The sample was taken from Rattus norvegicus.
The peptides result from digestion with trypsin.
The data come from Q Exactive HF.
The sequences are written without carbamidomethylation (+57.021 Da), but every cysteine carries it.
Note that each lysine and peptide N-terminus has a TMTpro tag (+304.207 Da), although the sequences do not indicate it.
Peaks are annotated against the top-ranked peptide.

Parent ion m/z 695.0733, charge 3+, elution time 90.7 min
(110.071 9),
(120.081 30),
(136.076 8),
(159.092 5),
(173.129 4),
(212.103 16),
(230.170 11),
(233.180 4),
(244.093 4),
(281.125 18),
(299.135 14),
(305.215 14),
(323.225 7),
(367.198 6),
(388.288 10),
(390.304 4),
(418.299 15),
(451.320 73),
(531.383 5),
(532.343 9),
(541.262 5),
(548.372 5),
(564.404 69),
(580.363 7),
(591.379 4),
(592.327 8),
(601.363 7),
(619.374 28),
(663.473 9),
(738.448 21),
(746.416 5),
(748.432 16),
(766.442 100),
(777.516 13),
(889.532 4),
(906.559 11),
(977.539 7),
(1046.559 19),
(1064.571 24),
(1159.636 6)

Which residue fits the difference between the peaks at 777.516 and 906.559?
The spacing of 129.043 matches glutamate (E), whose residue mass is 129.043.

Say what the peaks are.
120.08,imm F
212.10,int PN
244.09,int EN
281.13,int PNS-H2O
299.14,int PNS
305.22,cleaved tag
390.30,a1
418.30,b1
451.32,y1
532.34,b2
541.26,int PNSIE
564.40,y2
591.38,a3
601.36,b3-H2O
619.37,b3
663.47,y3
738.45,a4
748.43,b4-H2O
766.44,b4
777.52,y4
889.53,y5-NH3
906.56,y5
977.54,b6
1046.56,b7-H2O
1064.57,b7
1159.64,b8-H2O

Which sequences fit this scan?
LNSFPNSIENVLK
ID confidence: 99%

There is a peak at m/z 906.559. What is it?
mz=906.559; ion=y5; description=the last 5 residues (ENVLK), charge 1+

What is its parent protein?
Proteasome activator complex subunit 4 (Psme4, A6JQD1), residues 162 to 174.

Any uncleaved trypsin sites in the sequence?
No missed sites.